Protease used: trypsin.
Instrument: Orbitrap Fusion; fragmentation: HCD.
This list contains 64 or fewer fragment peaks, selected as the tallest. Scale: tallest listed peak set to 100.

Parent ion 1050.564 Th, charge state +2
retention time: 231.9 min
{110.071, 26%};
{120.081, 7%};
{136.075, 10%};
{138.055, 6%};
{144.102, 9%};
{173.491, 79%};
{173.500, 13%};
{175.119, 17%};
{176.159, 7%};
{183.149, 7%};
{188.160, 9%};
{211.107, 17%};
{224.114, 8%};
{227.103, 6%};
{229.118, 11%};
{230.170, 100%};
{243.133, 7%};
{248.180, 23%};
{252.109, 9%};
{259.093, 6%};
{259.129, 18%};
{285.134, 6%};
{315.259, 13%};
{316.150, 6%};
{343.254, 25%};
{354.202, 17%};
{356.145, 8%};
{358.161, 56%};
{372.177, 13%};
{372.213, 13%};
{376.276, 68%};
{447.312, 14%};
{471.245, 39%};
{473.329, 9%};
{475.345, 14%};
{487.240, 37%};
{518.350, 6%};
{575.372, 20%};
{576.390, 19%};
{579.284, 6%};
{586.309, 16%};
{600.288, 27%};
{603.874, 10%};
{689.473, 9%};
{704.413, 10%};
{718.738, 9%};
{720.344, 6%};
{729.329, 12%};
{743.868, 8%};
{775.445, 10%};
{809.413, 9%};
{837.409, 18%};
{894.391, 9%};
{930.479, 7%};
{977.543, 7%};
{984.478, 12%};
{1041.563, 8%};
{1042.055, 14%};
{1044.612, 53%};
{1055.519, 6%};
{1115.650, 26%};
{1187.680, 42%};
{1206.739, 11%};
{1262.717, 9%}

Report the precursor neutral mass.
By the relation M = (m/z − 1.00728) × 2, M is 2099.113 Da.

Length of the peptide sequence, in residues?
18 residues.

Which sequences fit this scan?
[+42.0106]-SVELEEALPLTTAEGAAK[+229.1629]
Probability: 99%

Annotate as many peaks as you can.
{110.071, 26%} ?;
{120.081, 7%} ?;
{136.075, 10%} ?;
{138.055, 6%} ?;
{144.102, 9%} ?;
{173.491, 79%} ?;
{173.500, 13%} ?;
{175.119, 17%} ?;
{176.159, 7%} ?;
{183.149, 7%} ?;
{188.160, 9%} ?;
{211.107, 17%} b2-H2O;
{224.114, 8%} ?;
{227.103, 6%} ?;
{229.118, 11%} b2;
{230.170, 100%} intact tag;
{243.133, 7%} ?;
{248.180, 23%} ?;
{252.109, 9%} ?;
{259.093, 6%} ?;
{259.129, 18%} ?;
{285.134, 6%} ?;
{315.259, 13%} ?;
{316.150, 6%} ?;
{343.254, 25%} ?;
{354.202, 17%} ?;
{356.145, 8%} ?;
{358.161, 56%} b3;
{372.177, 13%} internal ELE;
{372.213, 13%} ?;
{376.276, 68%} y1;
{447.312, 14%} y2;
{471.245, 39%} b4;
{473.329, 9%} ?;
{475.345, 14%} ?;
{487.240, 37%} ?;
{518.350, 6%} y3;
{575.372, 20%} y4;
{576.390, 19%} ?;
{579.284, 6%} ?;
{586.309, 16%} ?;
{600.288, 27%} b5;
{603.874, 10%} ?;
{689.473, 9%} ?;
{704.413, 10%} y5;
{718.738, 9%} ?;
{720.344, 6%} ?;
{729.329, 12%} b6;
{743.868, 8%} ?;
{775.445, 10%} y6;
{809.413, 9%} ?;
{837.409, 18%} ?;
{894.391, 9%} ?;
{930.479, 7%} ?;
{977.543, 7%} y8;
{984.478, 12%} ?;
{1041.563, 8%} p-H2O++;
{1042.055, 14%} p-NH3++;
{1044.612, 53%} ?;
{1055.519, 6%} ?;
{1115.650, 26%} ?;
{1187.680, 42%} y10;
{1206.739, 11%} ?;
{1262.717, 9%} ?

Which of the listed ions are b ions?
b2, b3, b4, b5 and b6.